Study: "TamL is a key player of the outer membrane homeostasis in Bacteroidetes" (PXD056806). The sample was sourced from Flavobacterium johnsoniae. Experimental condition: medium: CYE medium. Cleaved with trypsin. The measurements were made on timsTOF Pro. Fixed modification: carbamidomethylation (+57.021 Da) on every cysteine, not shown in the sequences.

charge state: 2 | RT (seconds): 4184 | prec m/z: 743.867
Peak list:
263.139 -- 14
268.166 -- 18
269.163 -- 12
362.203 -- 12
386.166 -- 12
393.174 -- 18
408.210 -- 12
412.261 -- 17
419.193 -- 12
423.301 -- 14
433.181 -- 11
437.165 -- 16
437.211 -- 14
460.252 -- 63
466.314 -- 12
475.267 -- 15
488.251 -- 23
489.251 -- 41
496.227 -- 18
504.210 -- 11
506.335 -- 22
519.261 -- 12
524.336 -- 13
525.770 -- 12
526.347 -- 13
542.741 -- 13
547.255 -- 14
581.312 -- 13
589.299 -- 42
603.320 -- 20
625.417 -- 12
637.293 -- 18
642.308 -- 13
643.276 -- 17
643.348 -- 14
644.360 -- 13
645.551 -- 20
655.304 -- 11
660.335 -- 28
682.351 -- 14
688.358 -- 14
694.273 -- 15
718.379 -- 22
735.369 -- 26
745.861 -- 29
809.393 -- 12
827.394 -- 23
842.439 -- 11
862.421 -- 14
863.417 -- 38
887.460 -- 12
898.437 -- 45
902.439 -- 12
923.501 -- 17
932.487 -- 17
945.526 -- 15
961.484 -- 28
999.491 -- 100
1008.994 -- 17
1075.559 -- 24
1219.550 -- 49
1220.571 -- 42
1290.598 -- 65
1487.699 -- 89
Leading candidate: PVAGYTAATVYMDK (firm)
Explained intensity: 36%; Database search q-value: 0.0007; Source protein: TonB-dependent Receptor Plug Domain (SAMN05444388_10978, A0A1M5S0F2); Location: 780-793; Taxon: Flavobacterium johnsoniae; Measured neutral mass: 1485.719 Da; Peptide ends: one end was not made by the enzyme
Ions assigned:
* 268.166 = b3
* 393.174 = y3
* 460.252 = a5
* 488.251 = b5
* 589.299 = b6
* 637.293 = y5-H2O
* 655.304 = y5
* 660.335 = b7
* 809.393 = y7-H2O
* 827.394 = y7
* 898.437 = y8
* 999.491 = y9
* 1219.550 = y11
* 1290.598 = y12